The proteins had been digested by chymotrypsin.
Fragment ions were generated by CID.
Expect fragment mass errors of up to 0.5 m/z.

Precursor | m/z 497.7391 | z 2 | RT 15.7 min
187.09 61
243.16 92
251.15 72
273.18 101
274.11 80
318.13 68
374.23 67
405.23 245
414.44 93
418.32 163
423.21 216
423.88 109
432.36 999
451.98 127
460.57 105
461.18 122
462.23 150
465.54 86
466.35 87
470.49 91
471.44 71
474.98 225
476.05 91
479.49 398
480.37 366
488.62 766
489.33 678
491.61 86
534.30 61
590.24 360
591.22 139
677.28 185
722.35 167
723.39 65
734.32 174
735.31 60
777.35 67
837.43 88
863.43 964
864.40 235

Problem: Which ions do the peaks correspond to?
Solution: y3 +GEL 318.13; y4 +S 405.23; y5 +E 534.30; y7 +TS 722.35; b3 +SGK 273.18; b4 +T 374.23; b5 +S 461.18; b6 +E 590.24; b7 +S 677.28; b8 +G 734.32; b9 +E 863.43; b9++ 432.36; y2-H2O 243.16; parent-H2O++ 488.62; b6 iso1 591.22; y7 iso1 723.39; b8 iso1 735.31; b9 iso1 864.40

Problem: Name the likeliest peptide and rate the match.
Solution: SGKTSESGEL
Probability: 0.99

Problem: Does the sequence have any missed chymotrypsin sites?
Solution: No missed sites.